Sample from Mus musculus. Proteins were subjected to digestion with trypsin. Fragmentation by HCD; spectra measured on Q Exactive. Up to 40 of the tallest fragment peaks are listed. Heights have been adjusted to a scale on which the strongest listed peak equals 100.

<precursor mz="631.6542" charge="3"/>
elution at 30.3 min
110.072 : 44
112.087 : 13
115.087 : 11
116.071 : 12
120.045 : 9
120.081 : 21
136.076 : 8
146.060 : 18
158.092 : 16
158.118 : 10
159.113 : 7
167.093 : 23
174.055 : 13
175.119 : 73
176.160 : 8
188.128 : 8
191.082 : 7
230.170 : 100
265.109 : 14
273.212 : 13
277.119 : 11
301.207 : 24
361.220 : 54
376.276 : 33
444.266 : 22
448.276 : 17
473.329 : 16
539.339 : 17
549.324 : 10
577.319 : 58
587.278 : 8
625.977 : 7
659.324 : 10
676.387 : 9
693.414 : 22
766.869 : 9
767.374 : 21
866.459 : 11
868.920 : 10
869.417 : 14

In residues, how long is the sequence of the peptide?
13 amino acid residues.

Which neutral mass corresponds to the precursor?
1891.941 Da [(m/z − 1.00728) × 3].

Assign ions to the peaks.
* 110.072 = immonium H
* 112.087 = immonium R-NH3
* 120.081 = immonium F
* 158.092 = y1-NH3
* 175.119 = y1
* 230.170 = intact tag
* 273.212 = a1
* 277.119 = internal-FE
* 301.207 = b1
* 361.220 = y3
* 448.276 = b2
* 549.324 = a3
* 577.319 = b3
* 587.278 = y5-H2O
* 625.977 = precursor-NH3^3
* 676.387 = b4
* 766.869 = b10^2
* 866.459 = b5

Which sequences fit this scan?
[TMT6plex]-AFEVW[Trp->Kynurenin]HEREDSVR - 90%

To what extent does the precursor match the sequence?
The calculated m/z equals 631.6533; accordingly, the error equals +1.5 ppm.

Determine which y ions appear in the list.
y1 and y3.